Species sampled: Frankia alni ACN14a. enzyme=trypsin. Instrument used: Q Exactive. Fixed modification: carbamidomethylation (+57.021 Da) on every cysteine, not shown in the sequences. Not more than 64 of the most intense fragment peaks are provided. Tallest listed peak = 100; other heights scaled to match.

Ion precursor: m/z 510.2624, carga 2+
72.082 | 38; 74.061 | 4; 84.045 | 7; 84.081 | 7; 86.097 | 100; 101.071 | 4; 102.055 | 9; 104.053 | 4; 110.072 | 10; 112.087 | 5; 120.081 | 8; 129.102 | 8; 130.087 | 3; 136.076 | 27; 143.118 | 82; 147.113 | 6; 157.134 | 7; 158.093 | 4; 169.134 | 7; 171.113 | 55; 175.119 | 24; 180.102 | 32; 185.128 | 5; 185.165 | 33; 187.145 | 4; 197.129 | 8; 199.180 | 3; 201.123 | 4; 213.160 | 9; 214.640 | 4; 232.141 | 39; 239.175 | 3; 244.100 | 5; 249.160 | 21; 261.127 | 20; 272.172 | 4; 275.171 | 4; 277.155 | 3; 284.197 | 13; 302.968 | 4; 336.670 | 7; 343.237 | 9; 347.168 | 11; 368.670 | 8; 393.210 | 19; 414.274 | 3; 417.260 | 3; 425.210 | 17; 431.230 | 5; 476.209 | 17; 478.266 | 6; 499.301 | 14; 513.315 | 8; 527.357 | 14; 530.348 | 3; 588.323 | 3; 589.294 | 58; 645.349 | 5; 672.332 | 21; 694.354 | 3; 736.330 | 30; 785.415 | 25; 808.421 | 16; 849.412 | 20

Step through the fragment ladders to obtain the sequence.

The precursor, m/z 510.2624 with charge state 2+, has neutral mass 1018.510 Da.

y series | from C-terminus | start H2O + H+ (19.018):
y1 175.119: +156.101 = R
y2 232.141: +57.022 = G
y3 347.168: +115.027 = D
y4 476.209: +129.041 = E
y5 589.294: +113.085 = L/I
y6 736.330: +147.036 = M(+15.99)
y7 849.412: +113.082 = L/I
From the last y ion to the whole peptide (MH+): 170.11 = a gap, perhaps A + V, or G + L/I

b series, N-terminal residue first, counted from a proton (1.007):
b2 171.113: +170.106 = a gap, perhaps A + V, or G + L/I
b3 284.197: +113.084 = L/I
b4 431.230: +147.033 = M(+15.99)

These singly charged ions give only part of the sequence: [170.106]LM[Oxidation]LEDGR. Mass does not tell L from I, so L stands for either.

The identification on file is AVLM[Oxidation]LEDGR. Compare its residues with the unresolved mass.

170.106 = AV (calculated 170.106)
Whole peptide: calculated 1018.512 Da, measured 1018.510.

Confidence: 99%
Marked peaks: 72.082 immonium V, 84.045 immonium E-H2O, 86.097 immonium L/I, 102.055 immonium E, 104.053 immonium M, 112.087 immonium R-NH3, 143.118 a2, 158.093 y1-NH3, 171.113 b2, 175.119 y1, 185.165 VL-CO internal, 213.160 VL internal, 232.141 y2, 261.127 LM[Oxidation] internal, 284.197 b3, 336.670 y6-CH4SO++, 347.168 y3, 368.670 y6++, 393.210 y7-CH4SO++, 425.210 y7++, 431.230 b4, 476.209 y4, 478.266 p-CH4SO++, 589.294 y5, 672.332 y6-CH4SO, 736.330 y6, 785.415 y7-CH4SO, 849.412 y7